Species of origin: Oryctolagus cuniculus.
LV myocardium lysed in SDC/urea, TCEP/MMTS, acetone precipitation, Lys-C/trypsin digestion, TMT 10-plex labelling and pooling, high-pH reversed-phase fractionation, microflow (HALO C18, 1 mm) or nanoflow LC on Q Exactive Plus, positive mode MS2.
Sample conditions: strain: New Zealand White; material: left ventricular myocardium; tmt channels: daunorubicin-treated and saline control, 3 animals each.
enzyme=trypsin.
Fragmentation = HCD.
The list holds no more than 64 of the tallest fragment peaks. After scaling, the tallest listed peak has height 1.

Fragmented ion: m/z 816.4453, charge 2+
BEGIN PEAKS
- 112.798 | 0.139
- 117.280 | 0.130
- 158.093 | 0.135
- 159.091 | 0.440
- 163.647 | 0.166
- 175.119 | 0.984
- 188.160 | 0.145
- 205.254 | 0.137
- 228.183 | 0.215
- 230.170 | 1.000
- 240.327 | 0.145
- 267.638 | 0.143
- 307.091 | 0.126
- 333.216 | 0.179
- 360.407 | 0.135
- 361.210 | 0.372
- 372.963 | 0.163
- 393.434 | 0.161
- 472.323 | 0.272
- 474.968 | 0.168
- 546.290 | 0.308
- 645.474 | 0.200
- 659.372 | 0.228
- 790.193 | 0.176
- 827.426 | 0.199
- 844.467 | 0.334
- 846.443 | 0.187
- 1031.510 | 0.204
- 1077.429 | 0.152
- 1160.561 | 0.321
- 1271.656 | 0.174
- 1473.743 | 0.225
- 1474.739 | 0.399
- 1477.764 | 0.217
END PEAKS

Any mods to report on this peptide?
Yes: a TMT 6/10/11-plex tag on the N-terminus.

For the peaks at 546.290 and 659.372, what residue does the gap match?
Difference 113.082, in line with leucine or isoleucine (L/I) (residue mass 113.084).

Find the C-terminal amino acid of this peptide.
Arginine, R.

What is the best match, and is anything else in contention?
(tmt)-MGQLEGWELLAR (confident)

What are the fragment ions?
mz,ion
175.119,y1
472.323,y4
844.467,y7
361.210,b1
546.290,b3
659.372,b4
1031.510,b7
1160.561,b8
158.093,y1-NH3
827.426,b6-H2O
333.216,a1
159.091,Imm-W
230.170,cleaved tag